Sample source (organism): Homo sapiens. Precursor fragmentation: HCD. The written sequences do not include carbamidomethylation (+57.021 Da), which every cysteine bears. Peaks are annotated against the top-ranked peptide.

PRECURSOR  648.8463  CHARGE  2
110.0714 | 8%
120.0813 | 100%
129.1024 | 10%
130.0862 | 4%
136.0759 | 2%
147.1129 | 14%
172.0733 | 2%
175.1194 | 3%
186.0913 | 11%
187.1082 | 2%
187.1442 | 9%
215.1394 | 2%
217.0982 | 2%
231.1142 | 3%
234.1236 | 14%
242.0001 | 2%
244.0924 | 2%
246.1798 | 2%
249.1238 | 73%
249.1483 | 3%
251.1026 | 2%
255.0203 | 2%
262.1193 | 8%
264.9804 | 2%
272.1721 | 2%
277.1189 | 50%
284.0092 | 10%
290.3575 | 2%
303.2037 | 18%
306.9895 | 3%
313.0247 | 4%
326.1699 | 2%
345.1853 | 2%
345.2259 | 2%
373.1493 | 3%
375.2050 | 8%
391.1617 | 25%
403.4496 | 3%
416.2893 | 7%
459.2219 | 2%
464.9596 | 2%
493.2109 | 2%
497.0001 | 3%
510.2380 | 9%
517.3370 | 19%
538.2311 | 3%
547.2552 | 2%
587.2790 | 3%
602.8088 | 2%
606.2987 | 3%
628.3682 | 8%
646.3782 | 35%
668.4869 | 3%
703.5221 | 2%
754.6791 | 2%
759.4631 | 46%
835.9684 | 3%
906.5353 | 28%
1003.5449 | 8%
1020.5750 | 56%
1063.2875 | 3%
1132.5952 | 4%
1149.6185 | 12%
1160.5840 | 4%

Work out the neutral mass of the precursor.
Taking the proton mass 1.00728 off the m/z and then multiplying by 2 gives 1295.678 Da.

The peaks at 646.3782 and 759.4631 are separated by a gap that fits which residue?
Peak-to-peak difference 113.0849; matches leucine or isoleucine (L/I), residue mass 113.0841.

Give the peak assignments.
147.1129 y1 +K | 246.1798 y2 +V | 303.2037 y3 +G | 416.2893 y4 +I | 517.3370 y5 +T | 646.3782 y6 +E | 759.4631 y7 +L | 906.5353 y8 +F | 1020.5750 y9 +N | 1149.6185 y10 +E | 277.1189 b2 +FE | 391.1617 b3 +N | 538.2311 b4 +F | 129.1024 y1-H2O | 130.0862 y1-NH3 | 628.3682 y6-H2O | 1003.5449 y9-NH3 | 1132.5952 y10-NH3 | 373.1493 b3-H2O | 249.1238 a2 | 510.2380 a4 | 187.1442 internal-TI-CO | 215.1394 internal-TI | 234.1236 internal-NF-CO | 244.0924 internal-EN | 262.1193 internal-NF | 375.2050 internal-NFL | 120.0813 imm. F

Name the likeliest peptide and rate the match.
FENFLETIGVK, near certain

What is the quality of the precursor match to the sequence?
The error is +1.5 ppm, given a calculated m/z of 648.8454.

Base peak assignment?
m/z 120.0813: imm. F, the immonium ion of phenylalanine.

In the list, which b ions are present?
b2, b3 and b4.

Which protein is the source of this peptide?
Cerebral cavernous malformations 2 protein (CCM2, Q9BSQ5), residues 365 to 375.